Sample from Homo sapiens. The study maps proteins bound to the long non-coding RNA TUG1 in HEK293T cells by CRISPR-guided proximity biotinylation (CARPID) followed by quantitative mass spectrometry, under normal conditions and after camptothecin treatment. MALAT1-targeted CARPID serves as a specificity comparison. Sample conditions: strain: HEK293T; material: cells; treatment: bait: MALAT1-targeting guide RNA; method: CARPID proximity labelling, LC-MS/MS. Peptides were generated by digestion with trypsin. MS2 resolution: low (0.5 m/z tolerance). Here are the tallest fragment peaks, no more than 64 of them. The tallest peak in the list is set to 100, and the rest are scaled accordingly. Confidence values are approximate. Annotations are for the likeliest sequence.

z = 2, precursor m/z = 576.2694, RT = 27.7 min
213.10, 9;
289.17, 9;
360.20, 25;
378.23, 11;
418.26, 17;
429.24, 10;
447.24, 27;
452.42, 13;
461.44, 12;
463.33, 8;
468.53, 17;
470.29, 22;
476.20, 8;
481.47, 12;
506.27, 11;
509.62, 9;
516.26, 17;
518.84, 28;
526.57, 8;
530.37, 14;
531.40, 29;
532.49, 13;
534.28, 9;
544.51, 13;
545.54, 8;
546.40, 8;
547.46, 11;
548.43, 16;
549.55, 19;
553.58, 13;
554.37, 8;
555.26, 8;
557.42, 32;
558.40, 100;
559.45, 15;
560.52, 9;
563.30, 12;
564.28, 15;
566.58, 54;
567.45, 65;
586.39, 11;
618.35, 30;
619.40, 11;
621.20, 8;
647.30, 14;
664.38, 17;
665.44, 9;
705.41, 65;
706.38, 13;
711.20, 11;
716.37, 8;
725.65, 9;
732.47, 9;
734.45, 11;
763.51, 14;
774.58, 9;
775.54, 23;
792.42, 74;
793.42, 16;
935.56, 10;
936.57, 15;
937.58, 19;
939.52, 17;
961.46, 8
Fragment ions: 289.17 is y2 +NR, 418.26 is y3 +Q[+0.9840], 531.40 is y4 +L, 618.35 is y5 +S, 705.41 is y6 +S, 792.42 is y7 +S, 939.52 is y8 +F, 470.29 is y8++, 518.84 is y9++ +P, 213.10 is b2 +DP, 360.20 is b3 +F, 447.24 is b4 +S, 534.28 is b5 +S, 621.20 is b6 +S, 734.45 is b7 +L, 429.24 is b4-H2O, 516.26 is b5-H2O, 716.37 is b7-H2O, 567.45 is prec-H2O++, 532.49 is y4 isotope, 619.40 is y5 isotope, 706.38 is y6 isotope, 793.42 is y7 isotope
Putative peptide: DPFSSSLQ[+0.9840]NR
Match confidence: 0.90
Other possibilities: DPFSSSLQN[+0.9840]R, probability 0.10
Localization is not certain.
Mods: deamidation on Q8
Monoisotopic mass: 1150.5255 Da
Backbone bonds with an ion: 8 of 9
Protein match: ATP-dependent RNA helicase DHX30 (DHX30, Q7L2E3)
Precursor neutral mass: 1150.524 Da